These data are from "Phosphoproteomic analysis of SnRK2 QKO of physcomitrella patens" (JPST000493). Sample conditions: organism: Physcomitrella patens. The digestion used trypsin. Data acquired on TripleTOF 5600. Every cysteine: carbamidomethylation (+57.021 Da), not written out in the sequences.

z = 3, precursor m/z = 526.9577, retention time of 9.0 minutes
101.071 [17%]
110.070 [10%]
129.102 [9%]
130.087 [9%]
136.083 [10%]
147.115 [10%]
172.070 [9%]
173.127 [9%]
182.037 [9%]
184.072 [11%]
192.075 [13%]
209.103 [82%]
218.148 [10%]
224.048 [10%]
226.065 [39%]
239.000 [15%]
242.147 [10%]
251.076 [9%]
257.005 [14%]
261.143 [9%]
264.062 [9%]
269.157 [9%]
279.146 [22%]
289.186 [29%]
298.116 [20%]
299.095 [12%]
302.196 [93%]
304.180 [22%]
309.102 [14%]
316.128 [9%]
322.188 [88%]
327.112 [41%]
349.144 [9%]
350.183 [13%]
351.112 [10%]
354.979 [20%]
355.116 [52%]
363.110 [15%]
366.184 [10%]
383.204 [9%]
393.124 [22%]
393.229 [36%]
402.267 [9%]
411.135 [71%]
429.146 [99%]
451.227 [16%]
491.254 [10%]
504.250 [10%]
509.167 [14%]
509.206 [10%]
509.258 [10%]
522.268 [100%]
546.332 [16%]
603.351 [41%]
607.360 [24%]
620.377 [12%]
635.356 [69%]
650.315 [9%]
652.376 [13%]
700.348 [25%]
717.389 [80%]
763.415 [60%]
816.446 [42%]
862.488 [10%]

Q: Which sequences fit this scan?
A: AHLAEIQVNGGSIAAK (prob. 99%)

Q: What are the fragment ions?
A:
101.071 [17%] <Q immonium>
110.070 [10%] <H immonium>
129.102 [9%] <y1-H2O>
130.087 [9%] <y1-NH3>
136.083 [10%] <?>
147.115 [10%] <y1>
172.070 [9%] <internal-NG>
173.127 [9%] <?>
182.037 [9%] <?>
184.072 [11%] <?>
192.075 [13%] <?>
209.103 [82%] <b2>
218.148 [10%] <y2>
224.048 [10%] <?>
226.065 [39%] <?>
239.000 [15%] <?>
242.147 [10%] <?>
251.076 [9%] <?>
257.005 [14%] <?>
261.143 [9%] <?>
264.062 [9%] <?>
269.157 [9%] <?>
279.146 [22%] <?>
289.186 [29%] <y3>
298.116 [20%] <?>
299.095 [12%] <?>
302.196 [93%] <?>
304.180 [22%] <b3-H2O>
309.102 [14%] <?>
316.128 [9%] <internal-NGGS>
322.188 [88%] <b3>
327.112 [41%] <?>
349.144 [9%] <?>
350.183 [13%] <?>
351.112 [10%] <?>
354.979 [20%] <?>
355.116 [52%] <?>
363.110 [15%] <?>
366.184 [10%] <?>
383.204 [9%] <?>
393.124 [22%] <?>
393.229 [36%] <b4>
402.267 [9%] <y4>
411.135 [71%] <?>
429.146 [99%] <?>
451.227 [16%] <?>
491.254 [10%] <?>
504.250 [10%] <b5-H2O>
509.167 [14%] <?>
509.206 [10%] <?>
509.258 [10%] <?>
522.268 [100%] <b5>
546.332 [16%] <y6>
603.351 [41%] <y7>
607.360 [24%] <a6>
620.377 [12%] <?>
635.356 [69%] <b6>
650.315 [9%] <?>
652.376 [13%] <?>
700.348 [25%] <?>
717.389 [80%] <y8>
763.415 [60%] <b7>
816.446 [42%] <y9>
862.488 [10%] <b8>

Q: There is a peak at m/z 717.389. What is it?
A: At m/z 717.389: y8, corresponding to the last 8 residues (NGGSIAAK), charge 1+.

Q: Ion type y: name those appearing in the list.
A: y1, y2, y3, y4, y6, y7, y8 and y9.

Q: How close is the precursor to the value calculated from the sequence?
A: The calculated m/z is 526.9581, so the error is -0.8 ppm.

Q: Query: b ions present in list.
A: b2, b3, b4, b5, b6, b7 and b8.